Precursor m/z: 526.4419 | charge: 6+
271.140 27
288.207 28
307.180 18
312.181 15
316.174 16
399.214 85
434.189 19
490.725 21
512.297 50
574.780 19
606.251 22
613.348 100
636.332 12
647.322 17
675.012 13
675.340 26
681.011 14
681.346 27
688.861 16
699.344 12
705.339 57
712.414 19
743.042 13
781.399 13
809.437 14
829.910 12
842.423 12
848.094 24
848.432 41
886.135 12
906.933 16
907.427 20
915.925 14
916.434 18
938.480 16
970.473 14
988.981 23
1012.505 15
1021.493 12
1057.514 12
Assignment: NVGMPIAMLLHTDGAHERPGGDATVTISHR
Reliability: fairly high
Mods: none
Formula: C133H217N43O42S2
Precursor error: +14.9 ppm
Protein match: Bifunctional methylenetetrahydrofolate dehydrogenase/cyclohydrolase, mitochondrial (MTHFD2, P13995)
Position in protein: 204-233
Species: Homo sapiens
Residues the ladder does not order: N1-G3, M4-I6, A7-L9, T12-H16, E17-P19, G20-T24, H29-R30
Peak annotations:
- 613.35: y5
- 399.21: y3
- 705.34: y20^3
- 512.30: y4
- 848.43: y24^3 M+1
- 681.35: b19^3 M+1
- 271.14: b3
- 675.34: y13-NH3^2
- 848.09: y24^3
- 988.98: y19^2
- 712.41: y6
- 307.18: y5^2
- 312.18: y2
- 1012.51: b19-NH3^2
- 681.01: b19^3
- 743.04: y21^3
- 829.91: b16^2
- 1057.51: y20^2

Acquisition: The sample analysed here came from Homo sapiens. Peptides were generated by digestion with trypsin. Which instrument and fragmentation? Q Exactive and HCD.